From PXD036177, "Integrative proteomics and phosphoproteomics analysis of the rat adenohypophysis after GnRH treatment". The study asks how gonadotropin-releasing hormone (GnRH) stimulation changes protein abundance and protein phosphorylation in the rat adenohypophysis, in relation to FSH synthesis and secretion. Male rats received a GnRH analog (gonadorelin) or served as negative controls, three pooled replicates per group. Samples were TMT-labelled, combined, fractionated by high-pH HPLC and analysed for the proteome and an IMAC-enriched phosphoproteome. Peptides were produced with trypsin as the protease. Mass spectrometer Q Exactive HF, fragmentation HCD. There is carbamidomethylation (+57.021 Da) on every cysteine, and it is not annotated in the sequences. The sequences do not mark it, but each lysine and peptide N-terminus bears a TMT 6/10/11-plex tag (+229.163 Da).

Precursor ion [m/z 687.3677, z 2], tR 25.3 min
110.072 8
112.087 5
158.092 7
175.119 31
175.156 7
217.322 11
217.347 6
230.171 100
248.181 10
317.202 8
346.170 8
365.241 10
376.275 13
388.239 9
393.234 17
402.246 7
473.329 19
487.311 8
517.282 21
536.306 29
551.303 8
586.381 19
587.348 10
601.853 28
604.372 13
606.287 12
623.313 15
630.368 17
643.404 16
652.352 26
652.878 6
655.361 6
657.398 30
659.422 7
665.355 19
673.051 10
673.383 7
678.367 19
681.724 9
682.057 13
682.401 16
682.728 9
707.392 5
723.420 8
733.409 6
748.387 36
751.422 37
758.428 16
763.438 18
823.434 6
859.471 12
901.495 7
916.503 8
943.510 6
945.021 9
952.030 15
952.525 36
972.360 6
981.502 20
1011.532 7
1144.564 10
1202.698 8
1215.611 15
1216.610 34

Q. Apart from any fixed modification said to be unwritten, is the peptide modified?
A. Modifications to report: none.

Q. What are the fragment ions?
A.
175.119 → y1+ +R
623.313 → y5+
823.434 → y7+ +TV
981.502 → y9+ +GT
393.234 → b1+ +Y
551.303 → b3+ +GT
652.352 → b4+ +T
751.422 → b5+ +V
1011.532 → b7+ +PY
158.092 → y1-NH3+
346.170 → y3-NH3+
606.287 → y5-NH3+
733.409 → b5-H2O+
365.241 → a1+
723.420 → a5+
678.367 → prec-H2O++
112.087 → imm. R-NH3
230.171 → cleaved tag

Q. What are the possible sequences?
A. YGTTVPYTSR, probability 0.99
Further peaks fit a co-eluting peptide: SAEIQTPKPDCK (3+), giving y1+ 376.275, b2+ 388.239, b3+ 517.282, y2+ 536.306, b4+ 630.368, y4+ 748.387, b5+ 758.428, b6+ 859.471, y6+ 1202.698